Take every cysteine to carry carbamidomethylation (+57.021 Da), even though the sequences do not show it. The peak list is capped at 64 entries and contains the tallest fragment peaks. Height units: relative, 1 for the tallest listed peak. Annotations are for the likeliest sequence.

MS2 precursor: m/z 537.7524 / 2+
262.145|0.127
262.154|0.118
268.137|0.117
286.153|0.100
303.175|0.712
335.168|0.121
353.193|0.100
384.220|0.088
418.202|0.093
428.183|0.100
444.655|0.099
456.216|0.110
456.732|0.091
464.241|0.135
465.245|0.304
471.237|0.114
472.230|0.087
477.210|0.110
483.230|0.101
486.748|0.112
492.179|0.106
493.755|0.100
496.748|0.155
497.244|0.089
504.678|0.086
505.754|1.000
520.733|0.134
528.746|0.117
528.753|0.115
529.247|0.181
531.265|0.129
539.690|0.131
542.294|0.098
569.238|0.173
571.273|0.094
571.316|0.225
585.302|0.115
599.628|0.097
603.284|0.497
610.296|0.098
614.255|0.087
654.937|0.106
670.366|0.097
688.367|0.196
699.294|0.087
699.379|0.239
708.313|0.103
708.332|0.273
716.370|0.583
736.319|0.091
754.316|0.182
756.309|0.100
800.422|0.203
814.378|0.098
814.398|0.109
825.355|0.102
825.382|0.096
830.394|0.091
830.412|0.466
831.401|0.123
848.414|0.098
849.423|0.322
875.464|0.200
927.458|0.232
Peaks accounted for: 303.175 [y2] | 699.379 [y6] | 800.422 [y7] | 286.153 [y2-NH3] | 754.316 [b7-H2O] | 528.746 [prec-H2O²⁺] | 529.247 [prec-NH3²⁺]
Peptide matches:
1. NCTGPEIQR (0.90)
Calculated monoisotopic mass: 1073.4924 Da
Mass error: -2.0 ppm
Intensity explained: 16%
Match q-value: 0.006
Protein: Translation initiation factor 6 (eif6, A0ABY6HMY7)
Protein positions: 208-216
Taxon: Candidatus Lokiarchaeum
Neutral mass: 1073.490 Da

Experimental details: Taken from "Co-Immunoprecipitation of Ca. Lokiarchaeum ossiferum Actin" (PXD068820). The sample originates from Candidatus Lokiarchaeum ossiferum. The protease here was trypsin. Mass spectrometer: timsTOF HT.